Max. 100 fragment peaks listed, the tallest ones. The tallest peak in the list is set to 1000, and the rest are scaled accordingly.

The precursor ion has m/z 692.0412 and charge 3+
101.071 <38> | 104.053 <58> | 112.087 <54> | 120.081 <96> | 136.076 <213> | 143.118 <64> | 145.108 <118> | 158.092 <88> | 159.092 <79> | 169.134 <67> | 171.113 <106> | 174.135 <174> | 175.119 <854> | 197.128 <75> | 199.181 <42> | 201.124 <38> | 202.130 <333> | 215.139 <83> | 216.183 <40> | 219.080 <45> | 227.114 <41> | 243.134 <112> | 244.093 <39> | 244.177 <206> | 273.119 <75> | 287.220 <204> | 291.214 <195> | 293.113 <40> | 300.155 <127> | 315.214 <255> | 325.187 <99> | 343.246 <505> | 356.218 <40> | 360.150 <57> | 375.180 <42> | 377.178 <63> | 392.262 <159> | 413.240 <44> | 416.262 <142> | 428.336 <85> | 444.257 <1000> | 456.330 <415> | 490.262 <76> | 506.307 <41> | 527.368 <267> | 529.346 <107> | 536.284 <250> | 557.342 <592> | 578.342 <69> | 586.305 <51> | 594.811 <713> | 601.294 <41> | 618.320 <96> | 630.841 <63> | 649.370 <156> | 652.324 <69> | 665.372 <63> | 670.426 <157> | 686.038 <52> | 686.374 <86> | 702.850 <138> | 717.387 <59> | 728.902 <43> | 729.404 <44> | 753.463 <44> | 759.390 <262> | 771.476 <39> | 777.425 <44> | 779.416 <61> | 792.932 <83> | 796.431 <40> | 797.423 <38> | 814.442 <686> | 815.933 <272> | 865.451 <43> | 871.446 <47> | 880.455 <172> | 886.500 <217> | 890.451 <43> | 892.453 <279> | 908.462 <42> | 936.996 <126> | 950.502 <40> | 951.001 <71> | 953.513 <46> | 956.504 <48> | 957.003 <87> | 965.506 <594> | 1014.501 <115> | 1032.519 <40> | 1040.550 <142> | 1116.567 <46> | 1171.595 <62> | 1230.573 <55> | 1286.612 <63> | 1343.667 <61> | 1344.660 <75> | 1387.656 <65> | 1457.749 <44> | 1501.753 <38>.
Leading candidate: [iTRAQ4plex]-GLEILTDMSRPVQLSDR
Confidence in the match: near certain
Mods: an iTRAQ 4-plex tag on the N-terminus | Elemental formula: C85[13C]3H152N25[15N]O29S | Theoretical neutral mass: 2073.1010 Da | Error: +0.4 ppm | Matched intensity: 64% | Backbone bonds with an ion: 13 of 16 | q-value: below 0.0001 | Precursor neutral mass: 2073.102 Da | Residues whose order the peaks leave open: M8-R10, S15-D16
Annotated peaks: [(101.071, "imm. Q"), (104.053, "imm. M"), (112.087, "imm. R-NH3"), (145.108, "whole tag"), (158.092, "y(1)-NH3+"), (169.134, "int PV-CO"), (174.135, "a(1)+"), (175.119, "y(1)+"), (197.128, "int PV"), (201.124, "int LS"), (202.130, "b(1)+"), (215.139, "int LT"), (219.080, "int MS"), (243.134, "int LE"), (273.119, "y(2)-NH3+"), (287.220, "a(2)+"), (315.214, "b(2)+"), (325.187, "int PVQ"), (356.218, "int LEI"), (360.150, "y(3)-NH3+"), (375.180, "int MSR"), (377.178, "y(3)+"), (416.262, "a(3)+"), (444.257, "b(3)+"), (490.262, "y(4)+"), (529.346, "a(4)+"), (557.342, "b(4)+"), (594.811, "y(10)++"), (601.294, "y(5)-NH3+"), (618.320, "y(5)+"), (630.841, "b(10)++"), (652.324, "y(11)++"), (670.426, "b(5)+"), (686.038, "p-H2O+++"), (686.374, "p-H2O+++ 13C"), (702.850, "y(12)++"), (717.387, "y(6)+"), (728.902, "b(12)++"), (729.404, "b(12)++ 13C"), (753.463, "b(6)-H2O+"), (759.390, "y(13)++"), (771.476, "b(6)+"), (792.932, "b(13)++"), (796.431, "y(7)-H2O+"), (797.423, "y(7)-NH3+"), (814.442, "y(7)+"), (815.933, "y(14)++"), (871.446, "y(15)-H2O++"), (880.455, "y(15)++"), (886.500, "b(7)+"), (936.996, "y(16)++"), (950.502, "b(16)++"), (951.001, "b(16)++ 13C"), (953.513, "y(8)-NH3+"), (1040.550, "y(9)-NH3+"), (1171.595, "y(10)-NH3+"), (1286.612, "y(11)-NH3+"), (1387.656, "y(12)-NH3+")]

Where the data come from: Origin (species): Mus musculus. Sample details: material: sperm; itraq mix: Cmtm4 knockout and wild type. Proteins were cut into peptides with trypsin. The mass spectrometer used for acquisition was Q Exactive.